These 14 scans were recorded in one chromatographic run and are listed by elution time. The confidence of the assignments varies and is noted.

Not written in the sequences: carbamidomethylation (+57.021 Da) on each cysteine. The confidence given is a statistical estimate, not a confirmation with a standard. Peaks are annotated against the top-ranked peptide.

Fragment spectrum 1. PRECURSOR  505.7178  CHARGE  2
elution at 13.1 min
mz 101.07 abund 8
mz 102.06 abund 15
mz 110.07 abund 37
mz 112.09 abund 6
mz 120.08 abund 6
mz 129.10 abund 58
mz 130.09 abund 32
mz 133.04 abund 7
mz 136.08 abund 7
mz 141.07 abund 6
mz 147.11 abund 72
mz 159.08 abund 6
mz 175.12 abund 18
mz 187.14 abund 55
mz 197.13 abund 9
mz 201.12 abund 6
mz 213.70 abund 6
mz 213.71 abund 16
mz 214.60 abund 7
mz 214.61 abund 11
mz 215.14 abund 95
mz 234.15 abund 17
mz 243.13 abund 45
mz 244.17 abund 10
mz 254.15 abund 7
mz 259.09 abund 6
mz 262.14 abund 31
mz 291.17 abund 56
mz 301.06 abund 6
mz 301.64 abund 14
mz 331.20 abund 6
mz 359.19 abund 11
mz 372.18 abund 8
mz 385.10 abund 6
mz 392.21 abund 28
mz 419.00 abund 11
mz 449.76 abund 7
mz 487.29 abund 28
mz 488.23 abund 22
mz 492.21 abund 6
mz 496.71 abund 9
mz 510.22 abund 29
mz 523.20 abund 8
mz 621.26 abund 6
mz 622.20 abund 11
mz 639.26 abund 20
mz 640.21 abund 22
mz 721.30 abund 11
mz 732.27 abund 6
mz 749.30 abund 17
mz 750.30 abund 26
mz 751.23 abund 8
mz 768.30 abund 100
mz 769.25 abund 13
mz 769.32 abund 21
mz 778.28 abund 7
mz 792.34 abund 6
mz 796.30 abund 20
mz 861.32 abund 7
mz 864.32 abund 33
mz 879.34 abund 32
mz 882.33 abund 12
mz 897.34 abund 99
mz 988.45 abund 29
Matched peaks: 768.30 y6; 897.34 y7; 215.14 a2; 147.11 y1; 129.10 y1-H2O; 243.13 b2; 864.32 b7; 879.34 y7-H2O; 130.09 y1-NH3; 262.14 y2; 750.30 y6-H2O; 488.23 y4; 639.26 y5; 749.30 b6; 102.06 imm E; 721.30 a6; 496.71 prec-H2O(2+); 372.18 b3; 523.20 b4; 259.09 internal EE
What it could be:
#1 LEEEPEDK with a sodium ion in place of a proton (+21.982 Da); the site is not settled: fairly high, 90%
Species: Xenopus laevis

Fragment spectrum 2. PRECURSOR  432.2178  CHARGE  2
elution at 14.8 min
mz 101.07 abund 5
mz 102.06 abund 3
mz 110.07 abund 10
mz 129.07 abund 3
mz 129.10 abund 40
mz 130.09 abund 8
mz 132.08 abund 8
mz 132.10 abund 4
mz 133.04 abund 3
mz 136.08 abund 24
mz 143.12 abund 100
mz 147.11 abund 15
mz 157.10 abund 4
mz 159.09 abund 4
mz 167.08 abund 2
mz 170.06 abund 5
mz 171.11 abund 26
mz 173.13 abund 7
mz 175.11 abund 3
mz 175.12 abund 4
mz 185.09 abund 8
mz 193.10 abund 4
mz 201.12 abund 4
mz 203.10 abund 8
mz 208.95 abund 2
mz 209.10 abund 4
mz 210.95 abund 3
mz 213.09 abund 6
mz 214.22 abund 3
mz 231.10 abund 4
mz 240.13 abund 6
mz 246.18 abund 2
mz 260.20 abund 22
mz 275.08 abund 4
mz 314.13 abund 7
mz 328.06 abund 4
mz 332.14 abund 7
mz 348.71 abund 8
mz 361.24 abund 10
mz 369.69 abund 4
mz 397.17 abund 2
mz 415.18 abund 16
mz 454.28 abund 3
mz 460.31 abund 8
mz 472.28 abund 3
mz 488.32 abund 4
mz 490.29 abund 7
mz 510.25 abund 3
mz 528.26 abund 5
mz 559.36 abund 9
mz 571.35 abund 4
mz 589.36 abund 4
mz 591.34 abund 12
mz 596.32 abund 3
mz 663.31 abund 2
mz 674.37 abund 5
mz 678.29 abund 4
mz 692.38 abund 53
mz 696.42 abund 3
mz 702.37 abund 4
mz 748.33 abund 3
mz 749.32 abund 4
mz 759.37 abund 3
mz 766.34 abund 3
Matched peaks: 260.20 y2; 460.31 y4; 132.10 y1; 589.36 y5; 275.08 b2; 571.35 y5-H2O; 102.06 imm E; 133.04 imm C(cam)
What it could be:
#1 NCETVKL: low, 50%
#2 NCTLDLK: very low, 5%
#3 other: low, 45%

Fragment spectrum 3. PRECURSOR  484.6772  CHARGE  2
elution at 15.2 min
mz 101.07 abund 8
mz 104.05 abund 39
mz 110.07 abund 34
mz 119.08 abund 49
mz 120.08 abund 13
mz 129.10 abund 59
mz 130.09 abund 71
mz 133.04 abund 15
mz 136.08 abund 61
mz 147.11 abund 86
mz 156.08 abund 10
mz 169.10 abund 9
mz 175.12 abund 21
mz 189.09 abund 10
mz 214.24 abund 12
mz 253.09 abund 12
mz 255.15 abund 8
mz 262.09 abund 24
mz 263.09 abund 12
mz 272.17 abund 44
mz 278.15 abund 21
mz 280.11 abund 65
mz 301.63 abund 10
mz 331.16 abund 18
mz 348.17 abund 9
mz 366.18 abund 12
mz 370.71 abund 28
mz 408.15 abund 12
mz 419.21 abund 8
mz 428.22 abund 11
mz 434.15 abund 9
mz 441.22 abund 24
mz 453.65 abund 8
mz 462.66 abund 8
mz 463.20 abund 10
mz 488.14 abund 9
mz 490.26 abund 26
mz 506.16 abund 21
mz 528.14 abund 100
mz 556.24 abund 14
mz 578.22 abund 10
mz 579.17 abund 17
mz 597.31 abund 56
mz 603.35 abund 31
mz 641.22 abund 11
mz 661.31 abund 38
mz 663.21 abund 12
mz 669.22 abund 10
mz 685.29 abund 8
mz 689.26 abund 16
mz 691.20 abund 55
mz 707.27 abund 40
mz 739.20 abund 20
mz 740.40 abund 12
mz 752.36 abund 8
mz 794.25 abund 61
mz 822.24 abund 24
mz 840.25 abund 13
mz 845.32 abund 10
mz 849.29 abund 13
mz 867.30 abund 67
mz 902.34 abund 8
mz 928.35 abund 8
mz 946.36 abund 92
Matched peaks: 528.14 b4; 147.11 y1; 130.09 y1-NH3; 867.30 y6; 794.25 a6; 136.08 imm Y; 129.10 y1-H2O; 691.20 b5; 707.27 y5; 104.05 imm M; 262.09 b2; 441.22 y3; 822.24 b6; 278.15 y2; 689.26 y5-H2O; 133.04 imm C(cam); 556.24 y4; 849.29 y6-H2O; 663.21 a5; 434.15 y6(2+)
What it could be:
#1 TCEDYMK with a sodium ion in place of a proton (+21.982 Da) (unlocalised): fairly high, 90%

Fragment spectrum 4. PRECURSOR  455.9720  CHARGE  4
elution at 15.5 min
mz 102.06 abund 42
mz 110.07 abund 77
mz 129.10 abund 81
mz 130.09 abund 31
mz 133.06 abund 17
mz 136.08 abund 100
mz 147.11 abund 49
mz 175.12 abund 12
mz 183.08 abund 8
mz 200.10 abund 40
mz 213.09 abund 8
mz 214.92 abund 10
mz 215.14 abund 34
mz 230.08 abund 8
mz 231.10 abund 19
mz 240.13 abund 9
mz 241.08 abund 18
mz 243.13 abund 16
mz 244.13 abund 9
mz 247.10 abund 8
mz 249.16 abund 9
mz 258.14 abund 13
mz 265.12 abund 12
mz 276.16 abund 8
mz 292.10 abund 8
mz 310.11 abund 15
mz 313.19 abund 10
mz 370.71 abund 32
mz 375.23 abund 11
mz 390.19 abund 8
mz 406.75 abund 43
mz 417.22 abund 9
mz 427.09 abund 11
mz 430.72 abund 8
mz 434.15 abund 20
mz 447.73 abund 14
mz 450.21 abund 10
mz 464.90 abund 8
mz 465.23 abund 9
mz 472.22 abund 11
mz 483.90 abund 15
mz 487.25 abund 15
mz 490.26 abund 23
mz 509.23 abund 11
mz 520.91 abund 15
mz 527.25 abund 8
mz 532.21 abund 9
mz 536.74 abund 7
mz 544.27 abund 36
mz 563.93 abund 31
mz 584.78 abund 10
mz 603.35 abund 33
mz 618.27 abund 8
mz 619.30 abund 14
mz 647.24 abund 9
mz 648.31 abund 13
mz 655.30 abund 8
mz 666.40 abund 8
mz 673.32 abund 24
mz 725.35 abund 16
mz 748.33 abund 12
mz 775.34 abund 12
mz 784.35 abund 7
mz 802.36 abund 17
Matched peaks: 129.10 y1-H2O; 110.07 imm H; 147.11 y1; 102.06 imm E; 544.27 y5; 215.14 a2; 130.09 y1-NH3; 673.32 y6; 802.36 y7; 725.35 y13(2+); 243.13 b2; 483.90 y13(3+); 487.25 y4; 648.31 y11(2+); 465.23 y12(3+) M+1; 244.13 y4(2+); 527.25 y5-NH3; 464.90 y12(3+); 655.30 y6-H2O; 784.35 y7-H2O
What it could be:
#1 LEEGPHDKLEEGPQDK: medium, 75%
#2 other: very low, 25%

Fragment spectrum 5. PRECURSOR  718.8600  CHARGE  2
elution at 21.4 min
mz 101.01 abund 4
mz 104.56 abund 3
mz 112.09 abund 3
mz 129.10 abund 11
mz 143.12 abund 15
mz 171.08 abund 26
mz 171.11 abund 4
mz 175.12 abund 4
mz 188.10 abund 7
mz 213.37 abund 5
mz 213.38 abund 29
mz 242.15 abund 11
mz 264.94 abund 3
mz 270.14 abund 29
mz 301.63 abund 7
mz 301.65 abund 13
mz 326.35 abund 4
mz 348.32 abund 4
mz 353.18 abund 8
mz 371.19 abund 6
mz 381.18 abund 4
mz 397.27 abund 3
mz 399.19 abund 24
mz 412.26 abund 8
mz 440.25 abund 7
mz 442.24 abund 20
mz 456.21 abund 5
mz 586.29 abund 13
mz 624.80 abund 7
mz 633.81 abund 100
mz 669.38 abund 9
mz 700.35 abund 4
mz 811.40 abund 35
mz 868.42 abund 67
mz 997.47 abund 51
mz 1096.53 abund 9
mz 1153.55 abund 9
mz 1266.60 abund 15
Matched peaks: 633.81 y13(2+); 868.42 y9; 997.47 y10; 811.40 y8; 270.14 internal P[Oxidation]GV; 171.08 internal P[Oxidation]G; 399.19 internal P[Oxidation]GVE; 442.24 y4; 1266.60 y13; 143.12 a2; 586.29 y6; 1096.53 y11; 1153.55 y12; 412.26 a5; 624.80 y13-H2O(2+); 440.25 b5; 456.21 internal P[Oxidation]GVEG; 175.12 y1; 171.11 b2; 112.09 imm R-NH3
What it could be:
#1 GLP[Oxidation]GVEGPQGSP[Oxidation]GPR: medium, 70%
#2 other: very low, 30%

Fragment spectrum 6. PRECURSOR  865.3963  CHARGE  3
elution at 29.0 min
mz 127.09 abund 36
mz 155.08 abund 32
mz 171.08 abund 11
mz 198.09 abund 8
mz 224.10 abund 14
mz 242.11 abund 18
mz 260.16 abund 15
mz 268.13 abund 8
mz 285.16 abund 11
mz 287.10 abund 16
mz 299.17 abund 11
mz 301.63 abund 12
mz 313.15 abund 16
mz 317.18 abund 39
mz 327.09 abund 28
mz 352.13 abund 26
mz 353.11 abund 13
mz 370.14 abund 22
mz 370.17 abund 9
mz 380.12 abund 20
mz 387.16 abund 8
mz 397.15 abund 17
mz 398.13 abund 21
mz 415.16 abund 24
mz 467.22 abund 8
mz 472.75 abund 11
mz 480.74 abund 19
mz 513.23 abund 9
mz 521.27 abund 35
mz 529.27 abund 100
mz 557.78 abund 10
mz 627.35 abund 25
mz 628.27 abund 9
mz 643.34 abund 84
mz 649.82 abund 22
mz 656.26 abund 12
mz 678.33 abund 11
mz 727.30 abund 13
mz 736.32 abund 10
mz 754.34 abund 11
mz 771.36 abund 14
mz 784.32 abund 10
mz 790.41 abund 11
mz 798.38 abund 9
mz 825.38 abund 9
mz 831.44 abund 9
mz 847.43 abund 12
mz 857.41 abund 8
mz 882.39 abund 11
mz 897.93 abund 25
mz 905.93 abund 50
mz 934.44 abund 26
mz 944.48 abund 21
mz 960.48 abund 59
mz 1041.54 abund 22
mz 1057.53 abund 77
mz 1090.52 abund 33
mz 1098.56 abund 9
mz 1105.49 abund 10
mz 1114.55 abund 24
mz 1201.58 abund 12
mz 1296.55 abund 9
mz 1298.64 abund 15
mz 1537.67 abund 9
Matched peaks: 529.27 y11(2+); 643.34 y7; 1057.53 y11; 960.48 y10; 905.93 y20(2+); 317.18 y3; 127.09 internal GP-CO; 1090.52 y25(2+); 155.08 internal GP; 327.09 b4-NH3; 934.44 y21(2+); 415.16 b5; 1114.55 y12; 649.82 y14(2+); 398.13 b5-NH3; 480.74 y10(2+); 242.11 internal GAP[Oxidation]; 397.15 b5-H2O; 313.15 internal AP[Oxidation]GA; 287.10 b3; 260.16 y2; 1298.64 y14; 727.30 b9; 656.26 b8; 847.43 y9; 1201.58 y13; 678.33 y15(2+); 790.41 y8; 299.17 y3-H2O; 171.08 internal P[Oxidation]G; 557.78 y12(2+); 784.32 b10; 513.23 internal PP[Oxidation]GSTG; 1296.55 b16; 370.17 internal P[Oxidation]GAAG; 628.27 a8; 467.22 internal P[Oxidation]GAAGP; 857.41 y19(2+); 268.13 internal GPP[Oxidation]; 387.16 a5
What it could be:
#1 GNDGAP[Oxidation]GAAGPP[Oxidation]GSTGPSGPP[Oxidation]GFP[Oxidation]GGVGP[Oxidation]K: medium, 65%
#2 other: very low, 35%

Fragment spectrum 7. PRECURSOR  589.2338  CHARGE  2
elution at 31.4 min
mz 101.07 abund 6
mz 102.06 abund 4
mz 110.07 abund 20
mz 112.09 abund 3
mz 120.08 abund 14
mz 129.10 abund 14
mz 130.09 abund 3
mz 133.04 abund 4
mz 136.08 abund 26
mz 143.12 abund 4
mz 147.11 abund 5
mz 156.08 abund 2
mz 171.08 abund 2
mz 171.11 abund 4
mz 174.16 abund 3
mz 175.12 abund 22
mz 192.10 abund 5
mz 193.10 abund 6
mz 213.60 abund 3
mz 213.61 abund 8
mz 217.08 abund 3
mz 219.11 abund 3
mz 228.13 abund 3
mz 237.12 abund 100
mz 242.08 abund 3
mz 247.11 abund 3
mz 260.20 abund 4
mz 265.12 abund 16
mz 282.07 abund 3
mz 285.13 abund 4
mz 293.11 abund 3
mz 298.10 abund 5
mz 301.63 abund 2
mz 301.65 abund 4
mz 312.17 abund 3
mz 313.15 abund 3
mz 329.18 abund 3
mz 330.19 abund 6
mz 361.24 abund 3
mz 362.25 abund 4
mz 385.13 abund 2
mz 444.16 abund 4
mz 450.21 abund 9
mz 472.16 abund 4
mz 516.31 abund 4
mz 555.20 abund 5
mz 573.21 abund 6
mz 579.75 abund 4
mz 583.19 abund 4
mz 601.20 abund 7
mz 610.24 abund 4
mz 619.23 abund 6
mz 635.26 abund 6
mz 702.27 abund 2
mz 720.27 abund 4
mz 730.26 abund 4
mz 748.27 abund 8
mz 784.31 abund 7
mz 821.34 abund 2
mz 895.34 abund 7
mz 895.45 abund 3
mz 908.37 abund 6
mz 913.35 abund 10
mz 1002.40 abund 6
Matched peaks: 237.12 a2; 136.08 imm Y; 110.07 imm H; 265.12 b2; 120.08 imm F; 913.35 y7; 450.21 y3; 784.31 y6; 895.34 y7-H2O; 298.10 internal CH; 285.13 internal HF; 472.16 internal SSCH; 610.24 y4; 102.06 imm E; 133.04 imm C(cam); 293.11 internal YE; 217.08 internal ES; 313.15 y2; 247.11 b2-H2O; 385.13 internal SCH
What it could be:
#1 TYESSCHFF: high, 99%
Matched intensity: 54% | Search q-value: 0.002 | Species: Xenopus laevis | Peptide ends: one end was not made by the enzyme

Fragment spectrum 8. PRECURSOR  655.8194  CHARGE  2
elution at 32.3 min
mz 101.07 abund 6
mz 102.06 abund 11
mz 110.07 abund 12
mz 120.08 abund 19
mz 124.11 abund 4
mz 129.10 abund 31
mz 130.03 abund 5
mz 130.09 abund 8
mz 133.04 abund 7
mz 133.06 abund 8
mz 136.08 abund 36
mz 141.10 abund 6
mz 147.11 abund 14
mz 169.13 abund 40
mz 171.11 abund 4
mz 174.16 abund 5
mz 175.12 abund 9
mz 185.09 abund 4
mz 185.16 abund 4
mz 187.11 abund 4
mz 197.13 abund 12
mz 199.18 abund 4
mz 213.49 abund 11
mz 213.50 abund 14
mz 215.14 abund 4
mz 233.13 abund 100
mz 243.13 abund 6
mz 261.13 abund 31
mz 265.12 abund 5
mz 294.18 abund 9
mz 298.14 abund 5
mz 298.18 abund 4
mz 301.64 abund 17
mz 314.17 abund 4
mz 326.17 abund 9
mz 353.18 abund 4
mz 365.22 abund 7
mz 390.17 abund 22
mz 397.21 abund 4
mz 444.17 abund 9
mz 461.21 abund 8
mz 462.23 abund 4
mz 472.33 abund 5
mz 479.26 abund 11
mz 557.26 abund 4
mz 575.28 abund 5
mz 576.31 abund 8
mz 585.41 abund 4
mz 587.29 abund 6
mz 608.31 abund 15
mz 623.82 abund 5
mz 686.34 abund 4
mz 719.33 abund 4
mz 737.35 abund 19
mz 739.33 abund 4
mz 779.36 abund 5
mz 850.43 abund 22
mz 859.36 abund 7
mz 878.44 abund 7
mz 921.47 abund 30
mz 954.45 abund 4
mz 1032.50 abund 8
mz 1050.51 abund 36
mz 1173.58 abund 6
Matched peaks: 233.13 a2; 1050.51 y9; 261.13 b2; 129.10 y1-H2O; 921.47 y8; 390.17 b3; 850.43 y7; 737.35 y6; 120.08 imm F; 608.31 y5; 147.11 y1; 197.13 b2-CH4SO; 102.06 imm E; 479.26 y4; 326.17 b3-CH4SO; 294.18 y2; 444.17 internal EENA; 1032.50 y9-H2O; 130.09 y1-NH3; 461.21 b4; 365.22 y3; 243.13 internal IE; 623.82 prec-CH4SO(2+); 397.21 b4-CH4SO; 215.14 internal IE-CO; 314.17 internal IEA; 462.23 y4-NH3; 719.33 y6-H2O
What it could be:
#1 M[Oxidation]IEAIEENAFK: high, 99%
Matched intensity: 62% | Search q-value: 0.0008 | Peptide ends: one end was not made by the enzyme

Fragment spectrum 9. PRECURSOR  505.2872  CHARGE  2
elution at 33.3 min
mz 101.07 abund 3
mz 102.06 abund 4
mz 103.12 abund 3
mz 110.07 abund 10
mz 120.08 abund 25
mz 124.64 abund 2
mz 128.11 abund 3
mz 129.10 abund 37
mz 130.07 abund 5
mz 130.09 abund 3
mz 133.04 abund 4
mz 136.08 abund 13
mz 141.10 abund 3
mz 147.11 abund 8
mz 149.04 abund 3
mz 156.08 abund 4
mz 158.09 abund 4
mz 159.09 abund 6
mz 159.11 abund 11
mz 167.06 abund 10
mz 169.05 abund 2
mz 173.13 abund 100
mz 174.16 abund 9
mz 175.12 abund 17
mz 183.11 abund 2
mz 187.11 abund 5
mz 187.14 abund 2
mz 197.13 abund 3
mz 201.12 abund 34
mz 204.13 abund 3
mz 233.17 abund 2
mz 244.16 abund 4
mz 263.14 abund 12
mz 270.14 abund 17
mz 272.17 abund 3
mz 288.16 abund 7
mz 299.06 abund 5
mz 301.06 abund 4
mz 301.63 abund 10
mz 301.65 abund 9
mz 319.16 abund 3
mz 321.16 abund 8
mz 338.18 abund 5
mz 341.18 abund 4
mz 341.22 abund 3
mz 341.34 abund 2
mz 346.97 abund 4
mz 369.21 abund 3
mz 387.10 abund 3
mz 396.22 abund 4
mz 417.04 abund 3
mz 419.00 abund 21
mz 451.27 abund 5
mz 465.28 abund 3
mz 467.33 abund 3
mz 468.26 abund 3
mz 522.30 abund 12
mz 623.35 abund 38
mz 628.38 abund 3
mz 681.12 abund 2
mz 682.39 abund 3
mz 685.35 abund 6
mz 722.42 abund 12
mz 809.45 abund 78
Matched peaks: 173.13 a2; 809.45 y7; 623.35 y5; 201.12 b2; 270.14 b3-H2O; 175.12 y1; 136.08 imm Y; 722.42 y6; 522.30 y4; 159.11 internal SV-CO; 321.16 y2-NH3; 288.16 b3; 338.18 y2; 451.27 y3; 187.11 internal SV; 158.09 y1-NH3; 396.22 y7-H2O(2+); 369.21 b4-H2O; 183.11 b2-H2O
What it could be:
#1 SLSVTALYR: high, 99%
Matched intensity: 58% | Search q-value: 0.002 | Peptide ends: one end was not made by the enzyme

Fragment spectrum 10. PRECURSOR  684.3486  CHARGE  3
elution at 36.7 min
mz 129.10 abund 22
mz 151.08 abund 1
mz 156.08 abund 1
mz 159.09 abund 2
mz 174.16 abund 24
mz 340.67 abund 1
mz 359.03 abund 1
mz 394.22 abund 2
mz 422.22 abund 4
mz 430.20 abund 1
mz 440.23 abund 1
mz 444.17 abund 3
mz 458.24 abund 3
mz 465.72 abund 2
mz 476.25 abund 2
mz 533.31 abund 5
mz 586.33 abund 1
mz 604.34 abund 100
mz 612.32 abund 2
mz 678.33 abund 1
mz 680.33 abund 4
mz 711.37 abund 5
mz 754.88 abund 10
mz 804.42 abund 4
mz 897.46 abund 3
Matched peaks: 680.33 y7; 465.72 b8(2+); 340.67 y7(2+); 430.20 b7(2+); 156.08 y1
What it could be:
#1 ELHLDHNALTQVPAGLGEH: low, 60%
#2 other: low, 40%

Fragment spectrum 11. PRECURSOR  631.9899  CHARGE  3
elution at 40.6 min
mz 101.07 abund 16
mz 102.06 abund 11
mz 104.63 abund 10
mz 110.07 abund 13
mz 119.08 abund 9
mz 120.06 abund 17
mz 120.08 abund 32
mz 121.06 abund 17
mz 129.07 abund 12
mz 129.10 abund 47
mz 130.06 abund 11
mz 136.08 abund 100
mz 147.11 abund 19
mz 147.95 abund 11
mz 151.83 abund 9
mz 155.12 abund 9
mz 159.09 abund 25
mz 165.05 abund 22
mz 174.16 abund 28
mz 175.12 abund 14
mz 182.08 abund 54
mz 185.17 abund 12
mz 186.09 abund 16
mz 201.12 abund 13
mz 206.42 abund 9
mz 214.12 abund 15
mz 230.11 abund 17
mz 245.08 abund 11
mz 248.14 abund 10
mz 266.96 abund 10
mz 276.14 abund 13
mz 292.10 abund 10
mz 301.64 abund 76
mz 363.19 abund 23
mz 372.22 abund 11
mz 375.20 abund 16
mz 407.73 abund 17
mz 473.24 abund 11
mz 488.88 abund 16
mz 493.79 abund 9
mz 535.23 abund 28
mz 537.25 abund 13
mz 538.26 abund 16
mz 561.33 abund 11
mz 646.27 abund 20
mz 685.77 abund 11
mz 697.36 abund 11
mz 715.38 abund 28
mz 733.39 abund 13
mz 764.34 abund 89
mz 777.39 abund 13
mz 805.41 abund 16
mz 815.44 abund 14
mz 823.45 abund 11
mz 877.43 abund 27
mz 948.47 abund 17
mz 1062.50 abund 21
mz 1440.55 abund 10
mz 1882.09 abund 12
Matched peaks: 764.34 y7; 129.10 y1-H2O; 120.08 imm F; 715.38 b7-H2O; 535.23 y5; 877.43 y8; 363.19 y3; 1062.50 y10; 646.27 y6-NH3; 147.11 y1; 948.47 y9; 375.20 b3; 101.07 a1; 276.14 b2; 733.39 b7; 102.06 imm E; 248.14 a2
What it could be:
#1 QFVVTGTVNALTQGDSEK: high, 99%
Matched intensity: 36% | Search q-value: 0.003 | Peptide ends: one end was not made by the enzyme

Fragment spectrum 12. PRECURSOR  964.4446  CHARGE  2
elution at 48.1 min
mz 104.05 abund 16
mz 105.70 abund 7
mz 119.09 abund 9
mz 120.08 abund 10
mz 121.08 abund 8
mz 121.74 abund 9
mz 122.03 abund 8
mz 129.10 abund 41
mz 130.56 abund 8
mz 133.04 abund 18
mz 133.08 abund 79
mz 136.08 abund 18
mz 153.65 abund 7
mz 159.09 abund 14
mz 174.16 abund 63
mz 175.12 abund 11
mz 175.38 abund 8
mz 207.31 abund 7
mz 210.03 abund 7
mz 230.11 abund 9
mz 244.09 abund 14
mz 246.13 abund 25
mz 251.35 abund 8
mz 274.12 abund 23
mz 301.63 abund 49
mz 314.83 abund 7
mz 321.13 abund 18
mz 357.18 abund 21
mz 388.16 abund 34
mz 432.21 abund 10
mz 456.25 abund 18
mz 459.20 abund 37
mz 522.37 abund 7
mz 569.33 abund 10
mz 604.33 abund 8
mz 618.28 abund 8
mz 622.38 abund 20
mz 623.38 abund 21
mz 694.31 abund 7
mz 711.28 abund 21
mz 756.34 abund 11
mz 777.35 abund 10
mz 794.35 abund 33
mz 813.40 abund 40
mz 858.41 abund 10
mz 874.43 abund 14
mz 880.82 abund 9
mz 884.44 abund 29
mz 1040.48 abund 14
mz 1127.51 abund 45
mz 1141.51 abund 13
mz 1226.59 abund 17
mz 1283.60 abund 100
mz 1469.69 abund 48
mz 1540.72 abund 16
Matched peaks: 1283.60 y12; 1469.69 y13; 1127.51 y10; 459.20 b4; 388.16 b3; 794.35 y7; 884.44 y16(2+); 246.13 a2; 274.12 b2; 133.04 a1; 1226.59 y11; 1540.72 y14; 159.09 imm W; 1040.48 y9; 175.12 y1; 120.08 imm F; 432.21 y3
What it could be:
#1 CLNAWGVSFVTSSSPCR: high, 99%
Matched intensity: 43% | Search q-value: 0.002 | Peptide ends: one end was not made by the enzyme

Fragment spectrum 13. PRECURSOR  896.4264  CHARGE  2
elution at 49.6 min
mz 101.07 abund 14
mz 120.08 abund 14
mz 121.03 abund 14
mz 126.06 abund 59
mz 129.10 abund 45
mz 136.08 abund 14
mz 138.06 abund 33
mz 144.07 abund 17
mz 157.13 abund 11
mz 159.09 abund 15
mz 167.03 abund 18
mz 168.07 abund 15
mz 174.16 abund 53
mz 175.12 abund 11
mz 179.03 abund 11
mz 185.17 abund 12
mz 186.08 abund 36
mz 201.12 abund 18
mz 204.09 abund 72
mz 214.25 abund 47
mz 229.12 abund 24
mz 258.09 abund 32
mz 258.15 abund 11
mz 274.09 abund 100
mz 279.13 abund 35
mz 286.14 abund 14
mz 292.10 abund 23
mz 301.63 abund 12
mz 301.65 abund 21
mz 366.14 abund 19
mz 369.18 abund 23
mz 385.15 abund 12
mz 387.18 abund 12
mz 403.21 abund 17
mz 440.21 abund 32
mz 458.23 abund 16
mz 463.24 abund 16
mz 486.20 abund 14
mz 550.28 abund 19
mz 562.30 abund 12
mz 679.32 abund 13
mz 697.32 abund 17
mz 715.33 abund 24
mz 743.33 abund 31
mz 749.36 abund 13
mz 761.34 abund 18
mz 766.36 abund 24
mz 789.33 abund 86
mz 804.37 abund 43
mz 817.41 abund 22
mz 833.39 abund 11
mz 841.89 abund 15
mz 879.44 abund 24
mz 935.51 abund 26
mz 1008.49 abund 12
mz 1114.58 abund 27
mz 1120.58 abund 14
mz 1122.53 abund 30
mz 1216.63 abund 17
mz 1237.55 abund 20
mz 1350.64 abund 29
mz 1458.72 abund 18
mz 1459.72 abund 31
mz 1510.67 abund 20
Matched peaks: 804.37 y13(2+); 1122.53 y9; 1350.64 y11; 766.36 y6; 879.44 y7; 1237.55 y10; 1510.67 y12; 550.28 y4; 403.21 y3; 120.08 imm F; 679.32 y5; 1008.49 y8; 157.13 a2; 175.12 y1
What it could be:
#1 IAPCLDNELSEFPMR: high, 99%
Matched intensity: 18% | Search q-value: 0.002 | Species: Xenopus laevis | Peptide ends: one end was not made by the enzyme

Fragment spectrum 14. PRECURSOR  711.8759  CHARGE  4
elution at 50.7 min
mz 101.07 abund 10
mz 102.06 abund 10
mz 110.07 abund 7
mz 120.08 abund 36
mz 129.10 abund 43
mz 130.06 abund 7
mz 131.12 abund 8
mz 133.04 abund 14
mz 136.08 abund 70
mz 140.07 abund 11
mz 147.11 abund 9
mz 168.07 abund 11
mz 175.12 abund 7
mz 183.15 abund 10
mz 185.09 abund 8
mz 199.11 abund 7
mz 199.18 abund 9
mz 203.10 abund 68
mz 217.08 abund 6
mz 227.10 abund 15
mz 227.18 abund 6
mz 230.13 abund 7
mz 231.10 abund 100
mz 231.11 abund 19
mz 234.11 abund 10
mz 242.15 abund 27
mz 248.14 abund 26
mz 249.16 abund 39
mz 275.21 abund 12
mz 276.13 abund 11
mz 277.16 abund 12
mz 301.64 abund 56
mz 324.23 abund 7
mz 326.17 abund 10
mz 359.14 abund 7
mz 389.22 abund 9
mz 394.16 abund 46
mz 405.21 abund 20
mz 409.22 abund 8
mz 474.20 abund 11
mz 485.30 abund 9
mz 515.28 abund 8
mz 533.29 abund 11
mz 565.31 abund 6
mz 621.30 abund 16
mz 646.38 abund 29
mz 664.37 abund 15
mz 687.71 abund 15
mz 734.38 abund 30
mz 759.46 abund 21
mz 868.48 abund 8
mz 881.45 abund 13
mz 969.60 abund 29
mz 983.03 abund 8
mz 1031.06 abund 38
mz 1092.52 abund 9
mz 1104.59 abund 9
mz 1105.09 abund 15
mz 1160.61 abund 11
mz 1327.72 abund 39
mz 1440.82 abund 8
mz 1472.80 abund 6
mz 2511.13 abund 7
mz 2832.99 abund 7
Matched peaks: 231.10 b2; 136.08 imm Y; 203.10 a2; 394.16 b3; 129.10 y1-H2O; 1327.72 y11; 249.16 internal YI-CO; 1031.06 y18(2+); 120.08 imm F; 969.60 y8; 646.38 y5; 242.15 internal IQ; 248.14 internal QF-CO; 759.46 y6; 405.21 internal YIQ; 621.30 internal PEVASH; 1105.09 y19(2+) M+1; 664.37 y11(2+); 687.71 y18(3+); 227.10 internal PE; 133.04 imm C(cam); 277.16 internal YI; 275.21 y2; 533.29 y4; 276.13 internal QF; 101.07 imm Q; 102.06 imm E; 326.17 internal PEV; 1104.59 y19(2+); 389.22 internal IQF; 199.18 internal LI-CO; 485.30 y8(2+); 147.11 y1; 515.28 y4-H2O; 1440.82 y12; 868.48 y15(2+); 409.22 internal ASHL; 359.14 internal PTC; 324.23 internal PLI; 199.11 internal PT; 110.07 imm H; 565.31 y9(2+); 227.18 internal LI
What it could be:
#1 TEYIQFPEVASHLPTCPLIIEEKK selected as M+2: high, 99%
Matched intensity: 78% | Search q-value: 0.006

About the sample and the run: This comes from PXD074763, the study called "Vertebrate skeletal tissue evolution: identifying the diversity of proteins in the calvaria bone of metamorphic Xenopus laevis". The sample was sourced from Xenopus laevis. Recorded for this sample: material: calvaria bone (frontoparietal); time: stage NF60 (metamorphic tadpole). Protein digestion was performed with trypsin. Which instrument and fragmentation? Q Exactive HF-X and HCD.